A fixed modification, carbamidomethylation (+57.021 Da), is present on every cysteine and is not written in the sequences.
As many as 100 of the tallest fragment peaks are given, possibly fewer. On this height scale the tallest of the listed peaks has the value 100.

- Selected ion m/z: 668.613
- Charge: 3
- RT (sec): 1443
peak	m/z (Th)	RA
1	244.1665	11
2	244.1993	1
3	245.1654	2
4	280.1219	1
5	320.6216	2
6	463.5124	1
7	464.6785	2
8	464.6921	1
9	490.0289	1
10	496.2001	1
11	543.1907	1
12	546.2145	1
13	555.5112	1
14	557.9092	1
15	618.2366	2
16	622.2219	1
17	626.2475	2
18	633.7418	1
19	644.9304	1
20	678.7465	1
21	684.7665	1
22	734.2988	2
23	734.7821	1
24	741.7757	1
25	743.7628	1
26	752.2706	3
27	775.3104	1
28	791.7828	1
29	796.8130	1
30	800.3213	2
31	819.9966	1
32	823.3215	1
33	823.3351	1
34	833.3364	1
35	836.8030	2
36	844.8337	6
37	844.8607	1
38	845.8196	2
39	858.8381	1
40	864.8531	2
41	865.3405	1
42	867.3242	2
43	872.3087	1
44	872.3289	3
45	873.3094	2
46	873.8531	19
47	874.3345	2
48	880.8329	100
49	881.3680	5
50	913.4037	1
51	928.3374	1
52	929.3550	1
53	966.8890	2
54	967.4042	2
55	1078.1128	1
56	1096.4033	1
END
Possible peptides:
- AWFNEIEYYNYNDPK and a calcium ion in place of two protons (+37.947 Da), position not fixed by the fragments [highly likely, 90%]
Precursor neutral mass: 2002.817 Da
Explained peaks: 244.1665 y2 | 622.2219 y9^2+ | 644.9304 y14^3+ | 734.2988 y11-H2O^2+ | 734.7821 y11-NH3^2+ | 800.3213 y12^2+ | 864.8531 y13-H2O^2+ | 865.3405 y13-NH3^2+ | 873.8531 y13^2+ | 913.4037 y7 | 928.3374 b7 | 966.8890 y14^2+

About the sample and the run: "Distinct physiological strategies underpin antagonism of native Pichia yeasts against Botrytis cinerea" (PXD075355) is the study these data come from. The study's record names Pichia kudriavzevii and Pichia kluyveri. Experimental condition: material: cells from culture; treatment: mono-culture. The enzyme used for digestion was trypsin. The measurements were made on timsTOF Pro.